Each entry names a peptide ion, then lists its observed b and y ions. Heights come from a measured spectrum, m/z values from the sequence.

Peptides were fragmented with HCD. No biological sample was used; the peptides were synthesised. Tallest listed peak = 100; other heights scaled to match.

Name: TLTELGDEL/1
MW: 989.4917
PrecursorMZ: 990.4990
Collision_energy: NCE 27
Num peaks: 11
215.139 45 b2
316.187 31 b3
433.193 12 y4
445.229 100 b4
546.277 87 y5
558.313 54 b5
615.335 16 b6
675.320 25 y6
730.362 39 b7
776.367 37 y7
859.404 39 b8

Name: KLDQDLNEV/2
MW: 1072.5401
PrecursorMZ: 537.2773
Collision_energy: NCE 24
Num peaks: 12
118.086 38 y1
242.186 10 b2
247.129 14 y2
300.653 2 b5++
361.172 11 y3
414.217 13 b7++
478.738 56 b8++
485.272 11 b4
600.299 34 b5
713.383 60 b6
827.426 82 b7
956.468 100 b8

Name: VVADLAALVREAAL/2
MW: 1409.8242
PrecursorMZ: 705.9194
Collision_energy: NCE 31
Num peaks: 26
132.102 11 y1
199.144 84 b2
203.139 17 y2
270.181 17 b3
274.176 2 y3
385.208 38 b4
498.292 15 b5
504.814 5 b10++
559.320 34 y5
569.329 27 b6
604.854 2 b12++
640.366 24 b7
658.388 44 y6
753.451 8 b8
771.472 45 y7
842.509 91 y8
852.519 2 b9
913.547 100 y9
1008.620 6 b10
1026.631 29 y10
1137.663 7 b11
1141.658 29 y11
1208.700 11 b12
1212.695 70 y12
1279.737 5 b13
1311.763 3 y13

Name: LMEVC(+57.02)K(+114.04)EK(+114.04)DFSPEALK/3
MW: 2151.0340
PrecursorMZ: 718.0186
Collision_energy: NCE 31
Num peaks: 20
147.113 41 y1
245.132 89 b2
260.197 32 y2
331.234 31 y3
374.174 55 b3
460.277 6 y4
473.243 7 b4
557.329 100 y5
574.801 13 y9++
644.361 49 y6
681.313 9 b9++
760.391 47 y11++
791.430 49 y7
840.406 93 y12++
889.941 61 y13++
906.457 77 y8
954.462 85 y14++
1019.982 38 y15++
1148.595 26 y9
1277.637 25 y10

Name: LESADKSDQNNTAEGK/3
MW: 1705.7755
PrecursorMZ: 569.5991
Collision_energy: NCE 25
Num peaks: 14
204.134 3 y2
243.134 22 b2
330.166 1 b3
333.177 1 y3
404.214 2 y4
505.262 2 y5
596.284 2 y11++
619.305 2 y6
653.797 5 y12++
689.316 7 y13++
732.832 100 y14++
733.348 59 y7
797.353 17 y15++
1063.465 2 y10

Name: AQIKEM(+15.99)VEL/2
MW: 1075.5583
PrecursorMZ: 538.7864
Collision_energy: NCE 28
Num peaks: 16
132.102 36 y1
200.103 100 b2
261.145 13 y2
313.187 17 b3
359.184 30 b6++
360.213 3 y3
408.718 18 b7++
473.239 17 b8++
503.268 2 y8++
570.325 10 b5
636.291 2 y5
717.360 57 b6
764.386 30 y6
816.428 79 b7
877.470 62 y7
945.471 32 b8